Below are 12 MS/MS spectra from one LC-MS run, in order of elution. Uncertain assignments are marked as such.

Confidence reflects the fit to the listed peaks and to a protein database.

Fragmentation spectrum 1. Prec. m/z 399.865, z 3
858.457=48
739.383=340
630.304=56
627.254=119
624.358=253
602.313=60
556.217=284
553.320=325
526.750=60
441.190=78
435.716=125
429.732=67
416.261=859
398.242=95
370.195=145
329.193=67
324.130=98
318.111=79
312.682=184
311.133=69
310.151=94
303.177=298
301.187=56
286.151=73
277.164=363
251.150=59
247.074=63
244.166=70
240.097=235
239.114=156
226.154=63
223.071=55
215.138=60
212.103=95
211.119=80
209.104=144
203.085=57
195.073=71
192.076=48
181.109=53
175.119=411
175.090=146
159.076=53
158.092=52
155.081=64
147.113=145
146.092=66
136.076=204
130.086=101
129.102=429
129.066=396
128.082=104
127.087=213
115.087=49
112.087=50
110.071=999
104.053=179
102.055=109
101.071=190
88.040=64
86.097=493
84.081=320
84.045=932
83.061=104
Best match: QQAMDAHLQR
ID confidence: very high
Mods: none
Molecular formula: C48H80N18O16S
Monoisotopic mass: 1196.5720 Da
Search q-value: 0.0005
Observed mass: 1196.573 Da
Peptide ends: one end was not made by the enzyme
Order not fixed by the main ion series: Q1-A3
Annotated peaks: imm. Q-NH3 at 84.045, imm. L/I at 86.097, imm. D at 88.040, a1 at 101.071, imm. M at 104.053, imm. H at 110.071, imm. R-NH3 at 112.087, y1-NH3 at 158.092, AM-CO internal at 175.090, y1 at 175.119, AH-CO internal at 181.109, AM internal at 203.085, AH internal at 209.104, b2-H2O at 239.114, b2-NH3 at 240.097, MD internal at 247.074, HL internal at 251.150, y4(2+) at 277.164, y2-NH3 at 286.151, y2 at 303.177, b3-H2O at 310.151, b3-NH3 at 311.133, y5(2+) at 312.682, AMD internal at 318.111, DAH internal at 324.130, y6(2+) at 370.195, y3 at 416.261, y7(2+) at 435.716, b4-H2O at 441.190, y9-NH3(2+) at 526.750, y4 at 553.320, b5-H2O at 556.217, y5 at 624.358, b6-H2O at 627.254, y6 at 739.383

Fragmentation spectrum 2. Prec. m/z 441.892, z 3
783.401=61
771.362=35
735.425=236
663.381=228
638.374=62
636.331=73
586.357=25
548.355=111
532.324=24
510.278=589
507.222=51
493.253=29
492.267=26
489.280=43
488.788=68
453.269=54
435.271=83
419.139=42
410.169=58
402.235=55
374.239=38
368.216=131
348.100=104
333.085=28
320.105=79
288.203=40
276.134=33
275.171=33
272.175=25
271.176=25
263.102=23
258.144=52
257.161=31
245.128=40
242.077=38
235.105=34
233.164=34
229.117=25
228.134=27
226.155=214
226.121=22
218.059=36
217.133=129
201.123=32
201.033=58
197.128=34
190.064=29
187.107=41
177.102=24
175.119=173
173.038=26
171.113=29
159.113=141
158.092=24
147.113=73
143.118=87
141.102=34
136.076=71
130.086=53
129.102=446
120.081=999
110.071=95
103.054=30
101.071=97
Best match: C[Pyro-carbamidomethyl]GFAGLPKPTHR
ID confidence: moderate
Observed mass: 1322.654 Da
Annotated peaks: imm. H at 110.071, imm. F at 120.081, GL-CO internal at 143.118, y1-NH3 at 158.092, GL internal at 171.113, a2 at 173.038, y1 at 175.119, b2 at 201.033, PK internal at 226.155, GFA internal at 276.134, a3 at 320.105, b3 at 348.100, y6(2+) at 368.216, b4 at 419.139, y8(2+) at 453.269, y9(2+) at 488.788, y4-H2O at 492.267, y4-NH3 at 493.253, y4 at 510.278, y5 at 638.374, y6 at 735.425

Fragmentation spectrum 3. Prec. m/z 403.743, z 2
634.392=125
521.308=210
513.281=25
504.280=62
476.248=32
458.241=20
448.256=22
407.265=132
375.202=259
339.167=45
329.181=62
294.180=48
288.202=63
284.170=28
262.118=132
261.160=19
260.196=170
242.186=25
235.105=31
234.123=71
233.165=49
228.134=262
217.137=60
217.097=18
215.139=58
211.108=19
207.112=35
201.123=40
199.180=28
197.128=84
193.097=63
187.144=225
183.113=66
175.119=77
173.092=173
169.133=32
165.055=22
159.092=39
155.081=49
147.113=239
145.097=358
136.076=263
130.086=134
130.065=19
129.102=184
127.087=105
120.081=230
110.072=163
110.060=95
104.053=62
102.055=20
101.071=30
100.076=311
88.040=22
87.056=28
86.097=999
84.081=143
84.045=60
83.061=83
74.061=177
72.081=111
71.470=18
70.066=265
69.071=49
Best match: ATINFLK
ID confidence: very high
Mods: none
Molecular formula: C38H63N9O10
Monoisotopic mass: 805.4698 Da
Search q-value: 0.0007
Protein match: Leucine zipper protein 2 (LUZP2, A0AC11CNN8)
Observed mass: 805.471 Da
Peptide ends: one end was not made by the enzyme
Order not fixed by the main ion series: A1-T2
Annotated peaks: imm. T at 74.061, imm. K-NH3 at 84.081, imm. L/I at 86.097, imm. N at 87.056, imm. F at 120.081, y1-H2O at 129.102, y1-NH3 at 130.086, a2 at 145.097, y1 at 147.113, b2-H2O at 155.081, b2 at 173.092, TI-CO internal at 187.144, TI-H2O internal at 197.128, TI internal at 215.139, IN internal at 228.134, NF-CO internal at 234.123, y2-H2O at 242.186, y2 at 260.196, y4(2+) at 261.160, NF internal at 262.118, TIN internal at 329.181, INF internal at 375.202, y3 at 407.265, TINF internal at 476.248, y4-NH3 at 504.280, y4 at 521.308, y5 at 634.392

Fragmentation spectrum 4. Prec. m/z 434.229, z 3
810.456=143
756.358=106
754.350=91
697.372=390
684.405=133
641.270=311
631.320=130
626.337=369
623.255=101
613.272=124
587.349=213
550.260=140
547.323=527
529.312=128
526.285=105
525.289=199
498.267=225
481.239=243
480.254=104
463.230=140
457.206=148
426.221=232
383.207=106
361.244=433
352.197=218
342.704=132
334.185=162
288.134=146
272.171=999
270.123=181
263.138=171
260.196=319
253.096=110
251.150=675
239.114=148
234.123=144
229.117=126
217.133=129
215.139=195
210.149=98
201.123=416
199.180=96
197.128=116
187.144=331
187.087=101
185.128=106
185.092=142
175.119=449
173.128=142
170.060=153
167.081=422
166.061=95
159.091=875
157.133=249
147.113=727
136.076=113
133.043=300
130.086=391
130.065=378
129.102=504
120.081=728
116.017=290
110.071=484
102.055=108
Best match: LHTEC[Carbamidomethyl]LWTIK
ID confidence: very high
Mods: carbamidomethylation on C5
Molecular formula: C59H93N15O16S
Monoisotopic mass: 1299.6645 Da
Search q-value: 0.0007
Protein match: CUB domain-containing protein (JEQ12_011725, A0A836CSK9)
Observed mass: 1299.665 Da
Peptide ends: one end was not made by the enzyme
Order not fixed by the main ion series: L1-H2
Annotated peaks: imm. E at 102.055, imm. H at 110.071, y1-H2O at 129.102, y1-NH3 at 130.086, imm. C(cam) at 133.043, y1 at 147.113, imm. W at 159.091, b2 at 251.150, y2 at 260.196, b3-H2O at 334.185, b3 at 352.197, y3 at 361.244, b4-H2O at 463.230, b4 at 481.239, y4-H2O at 529.312, y4 at 547.323, a5 at 613.272, b5-H2O at 623.255, b5 at 641.270, b6 at 754.350

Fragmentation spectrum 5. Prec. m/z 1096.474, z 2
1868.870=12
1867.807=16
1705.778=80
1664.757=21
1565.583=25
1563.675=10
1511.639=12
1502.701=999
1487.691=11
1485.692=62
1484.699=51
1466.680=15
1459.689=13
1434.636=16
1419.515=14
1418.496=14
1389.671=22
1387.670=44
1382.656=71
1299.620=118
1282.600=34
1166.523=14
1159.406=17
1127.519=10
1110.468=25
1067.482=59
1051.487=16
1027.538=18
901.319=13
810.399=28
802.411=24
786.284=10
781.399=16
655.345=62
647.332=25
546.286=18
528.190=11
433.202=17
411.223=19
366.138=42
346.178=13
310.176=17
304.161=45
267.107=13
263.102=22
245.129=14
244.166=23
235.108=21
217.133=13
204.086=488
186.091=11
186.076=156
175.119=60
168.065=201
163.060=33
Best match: SSEVSHEDEEC[Carbamidomethyl]VFPFTYK at M+2
ID confidence: moderate
Observed mass: 2190.933 Da (M+2 peak)
Annotated peaks: y2 at 310.176, y3 at 411.223, y5 at 655.345, y6 at 802.411, y11 at 1434.636, y12 at 1563.675

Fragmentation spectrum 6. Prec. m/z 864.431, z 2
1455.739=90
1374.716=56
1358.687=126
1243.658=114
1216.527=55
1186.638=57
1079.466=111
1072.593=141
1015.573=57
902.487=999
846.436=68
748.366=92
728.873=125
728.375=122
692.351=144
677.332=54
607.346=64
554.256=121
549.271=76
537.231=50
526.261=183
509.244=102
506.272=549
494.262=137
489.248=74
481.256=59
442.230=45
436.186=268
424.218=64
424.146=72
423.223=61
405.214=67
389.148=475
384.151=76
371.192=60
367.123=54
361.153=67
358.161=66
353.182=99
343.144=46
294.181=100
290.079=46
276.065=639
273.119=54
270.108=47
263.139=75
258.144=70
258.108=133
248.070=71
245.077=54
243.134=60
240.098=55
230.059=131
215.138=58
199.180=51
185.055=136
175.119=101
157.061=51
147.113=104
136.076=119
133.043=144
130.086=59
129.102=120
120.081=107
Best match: TGNPN[Deamidated]GNGLPLWPAYR
ID confidence: very high
Mods: deamidation on N5
Molecular formula: C78H114N22O23
Monoisotopic mass: 1726.8427 Da
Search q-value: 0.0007
Observed mass: 1726.847 Da
Order not fixed by the main ion series: T1-N3, P10-L11, P13-Y15
Annotated peaks: imm. Y at 136.076, y1 at 175.119, PN[Deamidated]G internal at 270.108, b3 at 273.119, GNPN[Deamidated] internal at 384.151, y4-NH3 at 489.248, y4 at 506.272, PN[Deamidated]GNGL internal at 554.256, y5 at 692.351, y13(2+) at 728.375, y13(2+) 13C at 728.873, y7 at 902.487, y8 at 1015.573, y9 at 1072.593, y10 at 1186.638, y11 at 1243.658, y12 at 1358.687, y13 at 1455.739

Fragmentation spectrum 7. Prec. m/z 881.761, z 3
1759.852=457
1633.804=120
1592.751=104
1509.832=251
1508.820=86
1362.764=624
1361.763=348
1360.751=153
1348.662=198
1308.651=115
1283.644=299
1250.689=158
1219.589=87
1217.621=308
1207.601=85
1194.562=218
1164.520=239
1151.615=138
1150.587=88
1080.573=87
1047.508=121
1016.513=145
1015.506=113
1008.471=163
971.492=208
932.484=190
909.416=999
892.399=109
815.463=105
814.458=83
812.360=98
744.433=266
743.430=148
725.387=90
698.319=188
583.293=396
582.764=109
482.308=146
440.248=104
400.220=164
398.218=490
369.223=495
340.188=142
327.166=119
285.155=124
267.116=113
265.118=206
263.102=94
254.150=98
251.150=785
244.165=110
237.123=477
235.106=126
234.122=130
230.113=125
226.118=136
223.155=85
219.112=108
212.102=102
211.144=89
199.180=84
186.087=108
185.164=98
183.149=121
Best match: TYLTDTVSEPTQLWVPNN[Deamidated]GVHDR
ID confidence: high
Mods: deamidation on N18
Molecular formula: C116H175N31O40
Monoisotopic mass: 2642.2613 Da
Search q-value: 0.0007
Observed mass: 2642.261 Da
Order not fixed by the main ion series: T1-Y2, L3-E9, P10-L13, W14-V15, G19-R23
Annotated peaks: a2 at 237.123, b2 at 265.118, PTQ internal at 327.166, PTQL internal at 440.248, y5 at 583.293, y6 at 698.319, y7 at 812.360, y8 at 909.416, y10 at 1194.562, y14 at 1633.804

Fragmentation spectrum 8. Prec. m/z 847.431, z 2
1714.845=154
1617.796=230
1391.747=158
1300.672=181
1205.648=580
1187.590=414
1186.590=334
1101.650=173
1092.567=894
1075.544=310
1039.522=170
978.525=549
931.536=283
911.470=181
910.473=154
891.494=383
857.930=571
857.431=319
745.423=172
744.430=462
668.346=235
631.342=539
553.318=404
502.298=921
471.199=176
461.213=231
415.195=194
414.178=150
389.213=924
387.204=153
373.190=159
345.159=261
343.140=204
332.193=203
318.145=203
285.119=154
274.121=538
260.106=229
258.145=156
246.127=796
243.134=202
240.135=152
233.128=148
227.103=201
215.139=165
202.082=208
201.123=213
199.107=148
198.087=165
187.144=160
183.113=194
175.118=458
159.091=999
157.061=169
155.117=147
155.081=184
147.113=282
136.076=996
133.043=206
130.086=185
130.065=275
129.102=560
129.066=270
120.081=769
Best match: GASSWLNSFLELGGQK
ID confidence: very high
Mods: none
Molecular formula: C76H116N20O24
Monoisotopic mass: 1692.8471 Da
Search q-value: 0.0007
Observed mass: 1692.847 Da
Peptide ends: one end was not made by the enzyme
Order not fixed by the main ion series: G1-A2, S3-W5, G14-Q15
Annotated peaks: imm. F at 120.081, b2 at 129.066, y1-H2O at 129.102, y1-NH3 at 130.086, y1 at 147.113, imm. W at 159.091, b3-H2O at 198.087, NS internal at 202.082, LE-CO internal at 215.139, LE internal at 243.134, y2-NH3 at 258.145, SW internal at 274.121, b4-H2O at 285.119, y3 at 332.193, SWL internal at 387.204, y4 at 389.213, b5-H2O at 471.199, y5 at 502.298, y6 at 631.342, y7 at 744.430, y8 at 891.494, y9 at 978.525, y10-NH3 at 1075.544, y10 at 1092.567, y11 at 1205.648

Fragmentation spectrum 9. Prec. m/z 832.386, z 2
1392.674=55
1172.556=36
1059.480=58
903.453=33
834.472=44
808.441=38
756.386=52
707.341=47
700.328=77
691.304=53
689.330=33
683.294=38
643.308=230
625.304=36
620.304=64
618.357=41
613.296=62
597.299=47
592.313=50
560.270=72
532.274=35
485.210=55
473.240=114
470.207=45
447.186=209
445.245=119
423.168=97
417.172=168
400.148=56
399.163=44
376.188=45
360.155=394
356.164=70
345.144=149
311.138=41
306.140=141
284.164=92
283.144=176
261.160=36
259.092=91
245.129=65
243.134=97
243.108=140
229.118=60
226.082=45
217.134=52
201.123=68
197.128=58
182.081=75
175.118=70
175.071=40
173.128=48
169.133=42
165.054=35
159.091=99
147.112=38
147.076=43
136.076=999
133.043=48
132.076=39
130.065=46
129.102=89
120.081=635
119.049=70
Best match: SSNQPVSPFDIFYY
ID confidence: very high
Mods: none
Molecular formula: C79H106N16O24
Monoisotopic mass: 1662.7566 Da
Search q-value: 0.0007
Protein match: CUB domain-containing protein (JEQ12_011725, A0A836CSK9)
Observed mass: 1662.757 Da
Peptide ends: one end was not made by the enzyme
Order not fixed by the main ion series: N3-Q4, P5-V6, P8-D10
Annotated peaks: imm. F at 120.081, imm. Y at 136.076, a2 at 147.076, b2 at 175.071, y1 at 182.081, y2 at 345.144, PFD internal at 360.155, FDI internal at 376.188, b4-H2O at 399.163, b4-NH3 at 400.148, b4 at 417.172, SPFD internal at 447.186, PFDI internal at 473.240, b6 at 613.296, PFDIF internal at 620.304, PVSPFD internal at 643.308, b7-NH3 at 683.294, b7 at 700.328, b10 at 1059.480, b11 at 1172.556

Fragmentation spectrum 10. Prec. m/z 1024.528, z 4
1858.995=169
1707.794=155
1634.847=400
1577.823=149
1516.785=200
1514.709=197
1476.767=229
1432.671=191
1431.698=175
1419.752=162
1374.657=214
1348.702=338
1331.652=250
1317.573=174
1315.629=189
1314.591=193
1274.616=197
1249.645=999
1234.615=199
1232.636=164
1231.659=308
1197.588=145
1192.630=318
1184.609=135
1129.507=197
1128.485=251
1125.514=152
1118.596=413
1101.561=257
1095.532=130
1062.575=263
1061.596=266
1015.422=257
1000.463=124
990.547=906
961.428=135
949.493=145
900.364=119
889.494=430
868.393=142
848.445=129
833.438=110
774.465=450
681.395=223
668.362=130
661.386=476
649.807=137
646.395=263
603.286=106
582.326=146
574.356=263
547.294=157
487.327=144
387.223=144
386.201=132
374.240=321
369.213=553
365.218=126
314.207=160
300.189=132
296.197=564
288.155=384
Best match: SLSVLDDSANFDHLPSLDGHITQLDGLLQTDLSSLVQK at M+3
ID confidence: high
Mods: none
Molecular formula: C178H287N47O63
Monoisotopic mass: 4091.0699 Da
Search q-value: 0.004
Observed mass: 4094.083 Da (M+3 peak)
Order not fixed by the main ion series: S1-S3, L5-L14, P15-I21, T22-G26, V36-K38
Annotated peaks: b3 at 288.155, LSV internal at 300.189, b4-H2O at 369.213, y3 at 374.240, b4 at 387.223, y4 at 487.327, y5 at 574.356, y6 at 661.386, y7 at 774.465, y8 at 889.494, y9 at 990.547, y10-NH3 at 1101.561, y10 at 1118.596, y23-NH3(2+) at 1232.636, b26(2+) at 1374.657, b14 at 1514.709, y17 at 1858.995

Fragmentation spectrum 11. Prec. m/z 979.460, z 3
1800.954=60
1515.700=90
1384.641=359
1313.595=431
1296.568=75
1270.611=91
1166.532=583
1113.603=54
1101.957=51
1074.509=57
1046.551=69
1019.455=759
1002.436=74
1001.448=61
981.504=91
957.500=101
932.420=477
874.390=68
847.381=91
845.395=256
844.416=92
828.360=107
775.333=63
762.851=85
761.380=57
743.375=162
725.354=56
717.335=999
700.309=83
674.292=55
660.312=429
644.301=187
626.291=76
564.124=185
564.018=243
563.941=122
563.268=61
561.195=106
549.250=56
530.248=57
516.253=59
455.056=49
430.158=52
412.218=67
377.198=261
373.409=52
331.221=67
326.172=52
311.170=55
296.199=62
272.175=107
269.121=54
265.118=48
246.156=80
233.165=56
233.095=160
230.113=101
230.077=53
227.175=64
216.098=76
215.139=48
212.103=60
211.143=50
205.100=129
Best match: TMTQSLVTLAEDNM[Oxidation]AFFSSQGPGEMAR at M+1
ID confidence: high
Mods: oxidation on M14
Molecular formula: C123H195N33O44S3
Monoisotopic mass: 2934.3198 Da
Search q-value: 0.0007
Observed mass: 2935.358 Da (M+1 peak)
Order not fixed by the main ion series: T1-M2, T3-V7, T8-A10, E11-M14, G23-E24, A26-R27
Annotated peaks: a2 at 205.100, GPG internal at 212.103, TL internal at 215.139, QS internal at 216.098, DN internal at 230.077, TQ internal at 230.113, b2 at 233.095, y2 at 246.156, y3 at 377.198, AEDN internal at 430.158, y5 at 563.268, b6-H2O at 644.301, y6 at 660.312, y7-NH3 at 700.309, y7 at 717.335, b7-H2O at 743.375, b7 at 761.380, y8-NH3 at 828.360, b8-H2O at 844.416, y8 at 845.395, y9 at 932.420, b9-H2O at 957.500, y10-H2O at 1001.448, y10-NH3 at 1002.436, y10 at 1019.455, b10 at 1046.551, y11 at 1166.532, y12-NH3 at 1296.568, y12 at 1313.595, y13 at 1384.641

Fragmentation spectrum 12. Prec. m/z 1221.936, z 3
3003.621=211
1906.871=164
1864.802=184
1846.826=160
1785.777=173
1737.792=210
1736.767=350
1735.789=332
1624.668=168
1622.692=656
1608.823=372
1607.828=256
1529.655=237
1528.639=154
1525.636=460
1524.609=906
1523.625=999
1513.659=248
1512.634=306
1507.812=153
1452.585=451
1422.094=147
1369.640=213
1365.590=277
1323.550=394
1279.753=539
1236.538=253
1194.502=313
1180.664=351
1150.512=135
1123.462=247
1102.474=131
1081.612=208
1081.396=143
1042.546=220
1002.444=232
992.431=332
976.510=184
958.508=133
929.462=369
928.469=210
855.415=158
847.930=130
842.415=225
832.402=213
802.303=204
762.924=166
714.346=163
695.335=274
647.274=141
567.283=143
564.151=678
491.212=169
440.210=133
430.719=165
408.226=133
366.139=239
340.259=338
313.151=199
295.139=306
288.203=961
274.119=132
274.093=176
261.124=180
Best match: LLLLTQFHDVVTGSC[Carbamidomethyl]IQLVAEEAMC[Carbamidomethyl]HYEDIR at M+3
ID confidence: very high
Mods: carbamidomethylation on C15 and carbamidomethylation on C25
Molecular formula: C160H254N42O50S3
Monoisotopic mass: 3659.7786 Da
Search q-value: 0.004
Protein match: Mannosidase alpha class 2C member 1 (MAN2C1, A0AC11CFF1)
Observed mass: 3662.786 Da (M+3 peak)
Order not fixed by the main ion series: L4-D9, T12-S14, C15-Q17, Y27-D29, I30-R31
Annotated peaks: y2 at 288.203, b3 at 340.259, y5 at 695.335, b14(2+) at 762.924, y6 at 832.402, y7 at 992.431, b9 at 1081.612, y8 at 1123.462, b10 at 1180.664, y9 at 1194.502, b11 at 1279.753, y10 at 1323.550, y11 at 1452.585, b14-NH3 at 1507.812, y12 at 1523.625, y13 at 1622.692, y14 at 1735.789, y15-NH3 at 1846.826

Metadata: The sample under study is from Ovis aries. Label-free shotgun proteomics of sperm from tropically adapted hair rams classified as high or low semen freezability based on the loss of post-thaw motility. Each ram contributed two pooled sperm samples, from odd- and even-numbered collection days, each run in technical duplicate. The aim was to find proteins linked to sperm cryotolerance. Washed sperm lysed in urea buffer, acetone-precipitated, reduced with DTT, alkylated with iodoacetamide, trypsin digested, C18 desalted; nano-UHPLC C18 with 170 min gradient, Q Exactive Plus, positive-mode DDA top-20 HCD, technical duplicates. Experimental condition: strain: hair sheep. The proteins underwent trypsin digestion. Note that the instrument was Q Exactive Plus.